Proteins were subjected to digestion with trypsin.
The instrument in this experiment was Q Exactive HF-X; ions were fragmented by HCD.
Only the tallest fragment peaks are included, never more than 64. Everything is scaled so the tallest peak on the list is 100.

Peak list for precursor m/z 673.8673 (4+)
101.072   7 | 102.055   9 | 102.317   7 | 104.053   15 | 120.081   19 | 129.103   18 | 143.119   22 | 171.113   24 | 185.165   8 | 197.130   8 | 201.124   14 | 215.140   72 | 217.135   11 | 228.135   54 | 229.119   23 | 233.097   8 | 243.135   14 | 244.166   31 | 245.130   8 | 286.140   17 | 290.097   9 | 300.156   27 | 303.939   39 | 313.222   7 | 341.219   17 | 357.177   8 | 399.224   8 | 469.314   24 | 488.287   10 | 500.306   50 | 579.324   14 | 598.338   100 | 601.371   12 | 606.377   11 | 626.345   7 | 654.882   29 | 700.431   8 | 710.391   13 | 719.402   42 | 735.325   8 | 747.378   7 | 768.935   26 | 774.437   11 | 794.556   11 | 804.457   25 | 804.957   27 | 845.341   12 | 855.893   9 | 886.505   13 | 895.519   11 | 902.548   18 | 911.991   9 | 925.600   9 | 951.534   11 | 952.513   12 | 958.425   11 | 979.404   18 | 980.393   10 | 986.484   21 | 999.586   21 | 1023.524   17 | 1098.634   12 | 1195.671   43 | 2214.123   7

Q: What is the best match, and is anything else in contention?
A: GGLLGDLASSDVAVELPFTLMHPKPK
ID confidence: secure, 99%
Close rivals: none

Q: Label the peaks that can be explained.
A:
244.166 → y2
469.314 → y4
606.377 → y5
951.534 → y8
1195.671 → y10
598.338 → y10++
399.224 → y10+++
654.882 → y11++
719.402 → y12++
768.935 → y13++
804.457 → y14++
228.135 → b3
341.219 → b4
626.345 → b7
986.484 → b11
129.103 → y1-H2O
710.391 → y12-H2O++
313.222 → a4
143.119 → int. GL-CO
171.113 → int. GL
197.130 → int. TL-H2O
201.124 → int. DL-CO
215.140 → int. TL
217.135 → int. PF-CO
229.119 → int. DL
243.135 → int. EL
245.130 → int. PF
286.140 → int. LGD
290.097 → int. SSD
300.156 → int. DLA
357.177 → int. GDLA
102.055 → imm. E
104.053 → imm. M
120.081 → imm. F
804.957 → y14++ iso1